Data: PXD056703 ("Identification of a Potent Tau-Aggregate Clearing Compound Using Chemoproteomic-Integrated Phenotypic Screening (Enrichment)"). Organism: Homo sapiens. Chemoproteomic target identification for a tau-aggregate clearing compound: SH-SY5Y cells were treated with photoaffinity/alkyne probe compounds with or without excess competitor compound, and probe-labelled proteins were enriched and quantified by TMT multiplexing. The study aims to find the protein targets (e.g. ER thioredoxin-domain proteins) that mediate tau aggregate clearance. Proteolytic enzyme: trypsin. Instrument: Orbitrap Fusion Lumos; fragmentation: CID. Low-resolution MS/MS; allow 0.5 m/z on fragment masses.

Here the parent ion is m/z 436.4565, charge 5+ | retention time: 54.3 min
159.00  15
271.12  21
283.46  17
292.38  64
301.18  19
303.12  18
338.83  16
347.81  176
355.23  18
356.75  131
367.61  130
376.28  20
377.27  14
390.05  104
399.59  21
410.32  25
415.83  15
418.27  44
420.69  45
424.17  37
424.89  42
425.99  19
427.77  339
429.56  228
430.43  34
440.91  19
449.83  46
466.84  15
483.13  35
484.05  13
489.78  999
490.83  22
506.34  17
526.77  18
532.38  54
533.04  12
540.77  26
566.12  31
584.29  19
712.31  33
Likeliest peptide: RNPDTQWITK(tmt)PVHK(tmt)
Chance of being right: 99%
Alternative assignments: none in contention
PTMs: a TMT 6/10/11-plex tag on K10 and a TMT 6/10/11-plex tag on K14
Formula: C93[13C]8H162N26[15N]2O25
Monoisotopic mass: 2177.2475 Da
Precursor mass error: -0.6 ppm
Cleavages seen: 5 of 13
Protein: Large ribosomal subunit protein eL15 (RPL15, P61313)
Protein positions: 144-157
Observed mass: 2177.246 Da
Order not shown by the fragments: R1-N2, P3-D4, T5-Q6, I8-H13
Matched peaks:
ion	m/z
b2	271.12
b6-H2O++	347.81
b6++	356.75
y1	376.28
y7+++	427.77
b7++	449.83
b4	483.13
b4 isotope	484.05
y8+++	489.78
b6	712.31